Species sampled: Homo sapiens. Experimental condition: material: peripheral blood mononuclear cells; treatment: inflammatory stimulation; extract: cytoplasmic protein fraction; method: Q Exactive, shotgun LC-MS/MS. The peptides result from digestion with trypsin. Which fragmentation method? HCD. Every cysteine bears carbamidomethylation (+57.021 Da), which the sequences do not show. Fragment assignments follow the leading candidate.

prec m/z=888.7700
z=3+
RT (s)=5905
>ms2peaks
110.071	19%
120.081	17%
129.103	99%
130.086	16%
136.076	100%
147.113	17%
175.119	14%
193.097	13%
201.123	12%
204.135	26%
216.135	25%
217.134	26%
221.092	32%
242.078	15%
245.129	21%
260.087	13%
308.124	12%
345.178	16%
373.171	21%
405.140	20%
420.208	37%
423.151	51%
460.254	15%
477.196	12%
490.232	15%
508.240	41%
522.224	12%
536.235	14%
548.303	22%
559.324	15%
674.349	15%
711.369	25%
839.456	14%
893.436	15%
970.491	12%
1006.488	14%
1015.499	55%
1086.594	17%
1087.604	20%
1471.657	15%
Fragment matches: 136.076 (imm. Y), 129.103 (y(1)-H2O), 1015.499 (y(17) 2+), 423.151 (b(4)), 508.240 (a(5)), 420.208 (y(4)), 221.092 (b(2)), 204.135 (y(2)), 217.134 (int PF-CO), 216.135 (int SK), 711.369 (y(6)), 548.303 (y(5)), 373.171 (int GSDI), 245.129 (int PF), 405.140 (b(4)-H2O), 147.113 (y(1)), 120.081 (imm. F), 345.178 (int KSE), 130.086 (y(1)-NH3), 460.254 (int PFSK), 893.436 (y(15) 2+), 559.324 (int PFSKV), 242.078 (int GSD-H2O), 674.349 (int PFSKVD), 839.456 (y(7)), 1006.488 (y(17)-H2O 2+), 536.235 (b(5)), 260.087 (int GSD), 193.097 (a(2)), 308.124 (b(3))
Putative peptide: YGSDIVPFSKVDEEQMKYKSEGK (prob. 0.99)
Chemical formula: C118H182N28O40S
Precursor error: +3.5 ppm
Share of listed intensity explained: 85%
Backbone bonds with an ion: 12 of 22
Organism: Homo sapiens
Neutral mass: 2663.288 Da